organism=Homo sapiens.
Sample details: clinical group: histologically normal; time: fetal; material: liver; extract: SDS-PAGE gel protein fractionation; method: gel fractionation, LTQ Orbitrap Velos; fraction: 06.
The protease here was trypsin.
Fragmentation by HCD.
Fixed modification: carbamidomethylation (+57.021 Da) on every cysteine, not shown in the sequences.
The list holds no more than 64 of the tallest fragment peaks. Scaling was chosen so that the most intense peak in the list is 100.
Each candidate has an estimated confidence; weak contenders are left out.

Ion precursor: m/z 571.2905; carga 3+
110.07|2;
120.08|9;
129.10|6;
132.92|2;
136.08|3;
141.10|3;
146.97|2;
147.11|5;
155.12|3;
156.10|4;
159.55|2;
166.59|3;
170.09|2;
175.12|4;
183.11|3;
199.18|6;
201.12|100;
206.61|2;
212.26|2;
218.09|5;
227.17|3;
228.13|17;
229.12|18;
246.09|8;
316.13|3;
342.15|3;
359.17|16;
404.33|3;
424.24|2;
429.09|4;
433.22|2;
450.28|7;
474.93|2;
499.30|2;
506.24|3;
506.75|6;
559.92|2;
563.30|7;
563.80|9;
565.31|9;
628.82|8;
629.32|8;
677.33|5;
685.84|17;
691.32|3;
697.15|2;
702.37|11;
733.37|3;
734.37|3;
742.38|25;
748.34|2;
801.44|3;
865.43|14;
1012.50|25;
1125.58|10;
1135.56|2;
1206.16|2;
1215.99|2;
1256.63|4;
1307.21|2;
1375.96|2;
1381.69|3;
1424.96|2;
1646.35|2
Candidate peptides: {"DIINMLFYHDRFK": "very high"}
Theoretical neutral mass: 1710.8552 Da
Precursor mass error: -3.2 ppm
Intensity explained: 81%
Measured neutral mass: 1710.850 Da
Order not fixed by the main ion series: D1-I2, R11-F12
Labelled peaks: 110.07 (imm. H) | 120.08 (imm. F) | 129.10 (y1-H2O) | 136.08 (imm. Y) | 147.11 (y1) | 199.18 (internal II-CO) | 201.12 (a2) | 218.09 (internal NM-CO) | 227.17 (internal II) | 228.13 (internal IN) | 229.12 (b2) | 246.09 (internal NM) | 359.17 (internal INM) | 433.22 (y6++) | 450.28 (y3) | 506.24 (internal NMLF) | 506.75 (y7++) | 563.30 (y8++) | 563.80 (y8++ isotope) | 565.31 (y4) | 628.82 (y9++) | 629.32 (y9++ isotope) | 677.33 (y10-NH3++) | 685.84 (y10++) | 702.37 (y5) | 733.37 (y11-H2O++) | 742.38 (y11++) | 865.43 (y6) | 1012.50 (y7) | 1125.58 (y8) | 1256.63 (y9)